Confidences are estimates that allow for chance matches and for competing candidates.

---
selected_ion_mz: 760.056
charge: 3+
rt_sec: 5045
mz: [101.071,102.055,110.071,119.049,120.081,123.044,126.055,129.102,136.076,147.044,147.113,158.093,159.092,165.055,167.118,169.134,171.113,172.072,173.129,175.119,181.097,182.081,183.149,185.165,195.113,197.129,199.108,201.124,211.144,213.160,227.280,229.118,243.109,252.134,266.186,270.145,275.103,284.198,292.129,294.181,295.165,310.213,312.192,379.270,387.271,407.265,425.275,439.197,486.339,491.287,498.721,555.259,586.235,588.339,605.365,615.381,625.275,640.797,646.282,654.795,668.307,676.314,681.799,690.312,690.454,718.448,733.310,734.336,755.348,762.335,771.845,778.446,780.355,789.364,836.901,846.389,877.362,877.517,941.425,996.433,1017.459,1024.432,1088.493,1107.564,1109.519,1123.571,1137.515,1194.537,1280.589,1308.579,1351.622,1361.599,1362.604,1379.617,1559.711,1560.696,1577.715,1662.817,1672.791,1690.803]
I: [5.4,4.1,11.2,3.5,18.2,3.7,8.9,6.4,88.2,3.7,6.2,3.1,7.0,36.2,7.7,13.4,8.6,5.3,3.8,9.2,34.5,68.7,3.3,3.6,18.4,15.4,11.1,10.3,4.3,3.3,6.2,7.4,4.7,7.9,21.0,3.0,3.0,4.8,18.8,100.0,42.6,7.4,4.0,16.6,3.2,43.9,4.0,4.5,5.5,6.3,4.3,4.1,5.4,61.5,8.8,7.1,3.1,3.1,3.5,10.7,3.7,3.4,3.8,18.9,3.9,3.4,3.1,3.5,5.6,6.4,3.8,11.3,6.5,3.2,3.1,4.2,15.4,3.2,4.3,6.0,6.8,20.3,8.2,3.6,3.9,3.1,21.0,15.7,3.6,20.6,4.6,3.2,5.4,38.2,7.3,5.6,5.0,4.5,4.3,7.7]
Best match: YQFWHDFLGNAPTIPPVLY [0.90]
Modifications: none
Formula: C113H152N24O27
Theoretical neutral mass: 2277.1259 Da
Intensity explained: 77%
Bonds covered: 15 of 18
Termini: one end was not made by the enzyme
Explained peaks: y1 +Y = 182.081 | y2 +L = 295.165 | y4 +PV = 491.287 | y5 +P = 588.339 | b2 +YQ = 292.129 | b3 +F = 439.197 | b4 +W = 625.275 | b5 +H = 762.335 | b6 +D = 877.362 | b7 +F = 1024.432 | b8 +L = 1137.515 | b9 +G = 1194.537 | b10 +N = 1308.579 | b10++ = 654.795 | b11 +A = 1379.617 | b11++ = 690.312 | b13 +PT = 1577.715 | b13++ = 789.364 | b14 +I = 1690.803 | b2-NH3 = 275.103 | b10-NH3++ = 646.282 | b11-H2O = 1361.599 | b11-NH3++ = 681.799 | b13-H2O = 1559.711 | b13-NH3 = 1560.696 | b13-H2O++ = 780.355 | b14-H2O = 1672.791 | b14-H2O++ = 836.901 | a5 = 734.336 | a7 = 996.433 | a8 = 1109.519 | a10 = 1280.589 | a11 = 1351.622 | a14 = 1662.817 | internal PP-CO = 167.118 | internal PV-CO = 169.134 | internal LG = 171.113 | internal GN = 172.072 | internal PT-H2O = 181.097 | internal IP-CO = 183.149 | internal VL-CO = 185.165 | internal PP = 195.113 | internal PV = 197.129 | internal PT = 199.108 | internal IP = 211.144 | internal VL = 213.160 | internal GNA = 243.109 | internal APT-H2O = 252.134 | internal APT = 270.145 | internal PPV = 294.181 | internal PVL = 310.213 | internal PTI = 312.192 | internal IPPV = 407.265 | internal PTIPPV = 605.365 | Imm-Q = 101.071 | Imm-H = 110.071 | Imm-F = 120.081 | Imm-Y = 136.076 | Imm-W = 159.092

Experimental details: Proteins were proteolysed with trypsin. The data were collected using HCD fragmentation.